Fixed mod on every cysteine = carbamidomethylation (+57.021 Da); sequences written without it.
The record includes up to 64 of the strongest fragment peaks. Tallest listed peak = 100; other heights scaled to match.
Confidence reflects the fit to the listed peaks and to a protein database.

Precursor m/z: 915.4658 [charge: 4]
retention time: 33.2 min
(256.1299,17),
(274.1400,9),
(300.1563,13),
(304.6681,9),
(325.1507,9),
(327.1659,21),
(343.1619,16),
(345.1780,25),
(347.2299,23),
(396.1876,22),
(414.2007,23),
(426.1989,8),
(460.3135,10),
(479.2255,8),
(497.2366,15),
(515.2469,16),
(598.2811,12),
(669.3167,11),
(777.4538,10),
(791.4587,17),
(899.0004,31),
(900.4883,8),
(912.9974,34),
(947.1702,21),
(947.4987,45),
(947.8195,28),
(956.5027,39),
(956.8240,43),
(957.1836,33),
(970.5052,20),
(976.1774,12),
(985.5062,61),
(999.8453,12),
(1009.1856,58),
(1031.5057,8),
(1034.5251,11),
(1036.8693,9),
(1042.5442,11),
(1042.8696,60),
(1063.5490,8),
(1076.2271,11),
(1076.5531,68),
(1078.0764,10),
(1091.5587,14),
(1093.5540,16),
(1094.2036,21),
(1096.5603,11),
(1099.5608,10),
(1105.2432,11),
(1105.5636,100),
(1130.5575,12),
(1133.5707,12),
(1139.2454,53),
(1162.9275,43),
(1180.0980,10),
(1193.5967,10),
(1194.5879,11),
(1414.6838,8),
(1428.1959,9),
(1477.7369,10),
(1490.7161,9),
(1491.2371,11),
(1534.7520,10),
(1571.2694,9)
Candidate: ATATSTTASPLRDGFGGQDGGELRPLQS(fo)EGAAALVTK - unlikely
Annotated peaks: 1105.5636 -> y33+++ | 1076.5531 -> y32+++ | 985.5062 -> y29+++ | 1042.8696 -> y31+++ | 1009.1856 -> y30+++ | 1139.2454 -> y34+++ | 1162.9275 -> y35+++ | 956.5027 -> y28+++ | 912.9974 -> y18++ | 345.1780 -> b4 | 347.2299 -> y3 | 414.2007 -> b5-H2O | 327.1659 -> b4-H2O | 970.5052 -> y19++ | 256.1299 -> internal ASP | 791.4587 -> y15++ | 515.2469 -> b6-H2O | 1091.5587 -> y22++ | 300.1563 -> internal GEL | 1534.7520 -> b16 | 1477.7369 -> b15 | 460.3135 -> y4 | 1193.5967 -> y24++ | 274.1400 -> internal TAT

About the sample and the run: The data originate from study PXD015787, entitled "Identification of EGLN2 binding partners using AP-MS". The sample derives from Homo sapiens. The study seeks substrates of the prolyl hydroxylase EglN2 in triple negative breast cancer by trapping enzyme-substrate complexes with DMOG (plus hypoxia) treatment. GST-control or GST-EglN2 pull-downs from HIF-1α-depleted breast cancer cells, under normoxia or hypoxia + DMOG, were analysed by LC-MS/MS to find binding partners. Sample details: material: cell lysate GST pull-down; extract: GST affinity purification, tryptic peptides. Protease: trypsin. Spectra were acquired by HCD fragmentation; the instrument was Q Exactive.